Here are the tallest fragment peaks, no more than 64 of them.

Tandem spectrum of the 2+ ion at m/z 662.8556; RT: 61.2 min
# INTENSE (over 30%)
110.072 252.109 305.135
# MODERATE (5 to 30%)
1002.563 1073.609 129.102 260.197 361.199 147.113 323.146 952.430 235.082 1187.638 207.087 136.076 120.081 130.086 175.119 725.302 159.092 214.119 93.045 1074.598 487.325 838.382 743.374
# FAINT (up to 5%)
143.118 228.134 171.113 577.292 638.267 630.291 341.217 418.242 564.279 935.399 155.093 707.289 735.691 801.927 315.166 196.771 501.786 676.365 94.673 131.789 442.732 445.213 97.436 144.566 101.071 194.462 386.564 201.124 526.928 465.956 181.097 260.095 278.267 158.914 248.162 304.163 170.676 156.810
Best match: HNAPSMSLNILK, 99%
Molecular formula: C57H97N17O17S; Precursor mass error: -0.2 ppm; Matched intensity: 68%; Backbone bonds with an ion: 9 of 11; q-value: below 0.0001; Protein: NIF3-like protein 1 (nif3l1, A0A8C4DXX1); Position in protein: 284-295; Protein's organism: Dicentrarchus labrax; Observed mass: 1323.697 Da; Order not shown by the fragments: P4-M6
Fragment ions: 147.113 is y1 +K | 260.197 is y2 +L | 487.325 is y4 +NI | 1002.563 is y9 | 501.786 is y9^2 | 1073.609 is y10 +A | 1187.638 is y11 +N | 252.109 is b2 +HN | 323.146 is b3 +A | 638.267 is b6 +PSM | 725.302 is b7 +S | 838.382 is b8 +L | 952.430 is b9 +N | 129.102 is y1-H2O | 130.086 is y1-NH3 | 235.082 is b2-NH3 | 305.135 is b3-H2O | 707.289 is b7-H2O | 935.399 is b9-NH3 | 201.124 is int. SL | 228.134 is int. LN | 315.166 is int. SLN | 341.217 is int. LNI | 630.291 is int. PSMSLN | 110.072 is H immonium

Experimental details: Organism: Dicentrarchus labrax. Conditions of this sample: material: liver; time: 85 days of feeding. Protease used: trypsin. What were the spectra measured on? Q Exactive.